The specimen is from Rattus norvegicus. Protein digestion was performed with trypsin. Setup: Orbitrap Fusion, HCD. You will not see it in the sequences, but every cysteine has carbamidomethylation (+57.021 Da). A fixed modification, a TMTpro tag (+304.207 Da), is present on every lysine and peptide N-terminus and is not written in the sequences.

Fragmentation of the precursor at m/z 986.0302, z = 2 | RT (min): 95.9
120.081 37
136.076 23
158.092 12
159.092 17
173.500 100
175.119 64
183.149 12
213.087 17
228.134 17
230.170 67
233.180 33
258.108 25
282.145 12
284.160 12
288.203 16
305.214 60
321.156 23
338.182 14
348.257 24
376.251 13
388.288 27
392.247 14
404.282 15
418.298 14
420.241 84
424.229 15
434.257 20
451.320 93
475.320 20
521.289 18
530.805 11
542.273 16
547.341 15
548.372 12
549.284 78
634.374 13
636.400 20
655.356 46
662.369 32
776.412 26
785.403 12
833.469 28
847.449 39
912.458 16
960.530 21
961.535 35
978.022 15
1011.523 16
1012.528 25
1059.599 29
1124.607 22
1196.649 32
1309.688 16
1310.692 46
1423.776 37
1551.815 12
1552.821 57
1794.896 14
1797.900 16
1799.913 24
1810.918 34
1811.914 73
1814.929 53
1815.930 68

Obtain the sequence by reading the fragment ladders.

Neutral precursor mass: 1970.046 Da, from m/z 986.0302 at charge 2+.

y series, C-terminal end first, starting from the mass of water plus a proton (19.018):
y1 175.119: +156.101 = R
y2 338.182: +163.063 = Y
y4 542.273: +204.091 = perhaps F + G (order unknown)
y5 655.356: +113.083 = L/I
y7 912.458: +257.102 = perhaps A + W, or C(+57.02) + P, or E + Q (order unknown)
y8 1011.523: +99.065 = V
y9 1124.607: +113.084 = L/I
y11 1309.688: +185.081 = perhaps A + N, or G + Q (order unknown)
y13 1551.815: +242.127 = perhaps E + L/I (order unknown)
Final y -> MH+: 419.24 = D with the terminal +304.21

b series | from N-terminus | start H+ (1.007):
b1 420.241: +419.234 = D with the terminal +304.21
b2 549.284: +129.043 = E
b3 662.369: +113.085 = L/I
b4 776.412: +114.043 = N
b5 847.449: +71.037 = A
b6 960.530: +113.081 = L/I
b7 1059.599: +99.069 = V

That gives DELNALV<gap 257.102>L<gap 204.091>YR; these steps do not settle the rest. Mass does not tell L from I, so L stands for either.

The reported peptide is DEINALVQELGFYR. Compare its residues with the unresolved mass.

The gap of 257.102 is QE, calculated 257.101.
The gap of 204.091 is GF, calculated 204.090.
Its calculated mass is 1970.043 Da, and the precursor gives 1970.046.

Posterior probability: 0.99
Identified fragments:
y1 175.119
y2 338.182
y4 542.273
y5 655.356
y7 912.458
y8 1011.523
y9 1124.607
y11 1309.688
y13 1551.815
b1 420.241
b2 549.284
b3 662.369
b4 776.412
b5 847.449
b6 960.530
b7 1059.599
y1-NH3 158.092
y2-NH3 321.156
a1 392.247
a2 521.289
a3 634.374
imm F 120.081
imm Y 136.076
tag ion 305.214